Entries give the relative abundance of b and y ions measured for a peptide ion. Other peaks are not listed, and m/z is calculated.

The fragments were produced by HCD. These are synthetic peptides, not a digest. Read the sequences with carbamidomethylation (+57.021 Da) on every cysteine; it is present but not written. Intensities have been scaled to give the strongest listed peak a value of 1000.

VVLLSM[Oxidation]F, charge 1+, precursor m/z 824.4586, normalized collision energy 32
166.086, int 70 [y1+]
199.144, int 940 [b2+]
312.228, int 1000 [b3+]
313.122, int 500 [y2+]
400.154, int 560 [y3+]
425.312, int 90 [b4+]
513.238, int 160 [y4+]
626.322, int 120 [y5+]

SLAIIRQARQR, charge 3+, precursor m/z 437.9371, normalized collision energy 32
175.119, int 186 [y1+]
201.123, int 326 [b2+]
272.160, int 116 [b3+]
303.178, int 23 [y2+]
329.691, int 23 [y5++]
464.283, int 116 [y7++]
505.317, int 70 [b9++]
520.825, int 209 [y8++]
556.344, int 1000 [y9++]
569.346, int 47 [b10++]
612.886, int 70 [y10++]

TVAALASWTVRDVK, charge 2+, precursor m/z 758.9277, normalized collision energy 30
147.113, int 230 [y1+]
201.123, int 310 [b2+]
246.181, int 300 [y2+]
272.160, int 330 [b3+]
343.198, int 370 [b4+]
361.208, int 10 [y3+]
456.282, int 80 [b5+]
517.309, int 60 [y4+]
527.319, int 40 [b6+]
531.291, int 160 [y9++]
587.833, int 140 [y10++]
614.351, int 10 [b7+]
616.378, int 50 [y5+]
623.351, int 80 [y11++]
636.341, int 20 [b12++]
658.870, int 350 [y12++]
708.404, int 40 [y13++]
717.425, int 140 [y6+]
903.505, int 200 [y7+]
990.537, int 460 [y8+]
1000.546, int 10 [b10+]
1061.574, int 1000 [y9+]
1156.647, int 30 [b11+]
1174.658, int 340 [y10+]
1245.695, int 120 [y11+]
1271.674, int 230 [b12+]
1316.732, int 220 [y12+]
1370.743, int 90 [b13+]

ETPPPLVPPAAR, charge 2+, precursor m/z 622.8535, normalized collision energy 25
410.756, int 30 [y8++]
459.282, int 80 [y9++]
507.808, int 1000 [y10++]
511.299, int 100 [y5+]
820.504, int 40 [y8+]
917.557, int 30 [y9+]

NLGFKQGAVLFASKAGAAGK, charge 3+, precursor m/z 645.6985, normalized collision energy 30
147.113, int 280 [y1+]
204.134, int 180 [y2+]
228.134, int 100 [b2+]
275.171, int 150 [y3+]
285.156, int 70 [b3+]
345.201, int 120 [y8++]
380.719, int 150 [y9++]
403.230, int 210 [y5+]
408.722, int 90 [b8++]
454.253, int 560 [y10++]
458.256, int 120 [b9++]
474.267, int 340 [y6+]
510.795, int 360 [y11++]
560.319, int 280 [b5+]
602.362, int 370 [y7+]
624.359, int 550 [y14++]
688.378, int 660 [b6+]
689.394, int 740 [y8+]
745.399, int 150 [b7+]
760.431, int 870 [y9+]
816.436, int 460 [b8+]
907.500, int 1000 [y10+]
915.505, int 660 [b9+]
1020.584, int 320 [y11+]
1028.589, int 340 [b10+]

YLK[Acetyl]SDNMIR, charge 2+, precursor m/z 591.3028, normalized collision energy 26
175.119, int 80 [y1+]
277.155, int 220 [b2+]
288.203, int 40 [y2+]
419.243, int 20 [y3+]
447.260, int 330 [b3+]
453.229, int 500 [y7++]
509.771, int 270 [y8++]
533.286, int 80 [y4+]
534.292, int 40 [b4+]
648.313, int 150 [y5+]
649.319, int 30 [b5+]
735.345, int 900 [y6+]
905.451, int 1000 [y7+]
1018.535, int 70 [y8+]

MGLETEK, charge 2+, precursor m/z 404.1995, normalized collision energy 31
147.113, int 180 [y1+]
189.069, int 160 [b2+]
276.155, int 140 [y2+]
302.153, int 20 [b3+]
377.203, int 350 [y3+]
506.246, int 190 [y4+]
619.330, int 150 [y5+]
676.351, int 1000 [y6+]